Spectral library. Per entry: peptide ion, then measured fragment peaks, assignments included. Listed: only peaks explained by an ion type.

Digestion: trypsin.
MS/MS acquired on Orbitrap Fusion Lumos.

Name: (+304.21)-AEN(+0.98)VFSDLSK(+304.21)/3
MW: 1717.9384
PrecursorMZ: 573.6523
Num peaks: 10
120.080 48 immonium F
201.122 18 internal LS
305.215 19 intact tag
451.318 87 y1
505.293 20 b2
538.351 100 y2
620.318 61 b3
719.384 71 b4
866.463 15 b5
1068.515 38 b7
Est. probability: 99%

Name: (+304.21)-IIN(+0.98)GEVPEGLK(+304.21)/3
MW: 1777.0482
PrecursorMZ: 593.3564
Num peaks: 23
199.107 19 internal PE-CO
227.102 23 internal PE
284.123 20 internal PEG
302.097 7 internal N(+0.98)GE
305.213 8 intact tag
390.303 6 a1
397.208 4 internal PEGL
415.257 5 y5-H2O++
418.298 39 b1
424.263 55 y5++
451.319 60 y1
531.381 32 b2
564.403 14 y2
621.424 67 y3
646.408 18 b3
703.430 18 b4
732.456 5 y4-H2O
750.466 33 y4
804.476 17 a5
832.471 100 b5
847.518 39 y5
903.544 14 a6
931.540 34 b6
Est. probability: 99%

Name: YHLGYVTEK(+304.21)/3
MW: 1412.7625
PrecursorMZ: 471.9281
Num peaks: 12
273.134 4 a2
281.679 9 y2-H2O++
301.129 24 b2
305.214 27 intact tag
414.214 12 b3
451.319 100 y1
562.353 6 y2-H2O
580.361 25 y2
606.302 14 a5
634.299 17 b5
681.403 12 y3
733.367 5 b6
Est. probability: 99%

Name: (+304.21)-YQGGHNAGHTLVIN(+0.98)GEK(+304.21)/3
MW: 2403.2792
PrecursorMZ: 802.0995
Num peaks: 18
305.213 16 intact tag
451.317 49 y1
481.241 36 b6++
516.762 27 b7++
545.271 43 b8++
580.359 19 y2
613.803 68 b9++
637.383 91 y3
655.319 68 b10-H2O++
664.325 61 b10++
711.862 37 b11-H2O++
720.867 46 b11++
752.408 100 y4
770.405 35 b12++
865.494 78 y5
964.556 33 y6
1032.512 17 b7
1089.533 27 b8
Est. probability: 99%

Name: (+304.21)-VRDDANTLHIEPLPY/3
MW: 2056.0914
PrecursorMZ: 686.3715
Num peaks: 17
110.071 34 immonium H
251.150 6 internal LH
279.134 83 y2
340.187 6 internal IEP
395.723 9 b4++
538.787 33 b7++
586.325 21 b8-H2O++
595.328 66 b8++
655.348 6 b9-NH3++
663.858 100 b9++
720.403 17 b10++
784.921 35 b11++
833.451 12 b12++
889.987 6 b13++
1076.561 6 b7
1161.654 11 a8
1189.647 33 b8
Est. probability: 99%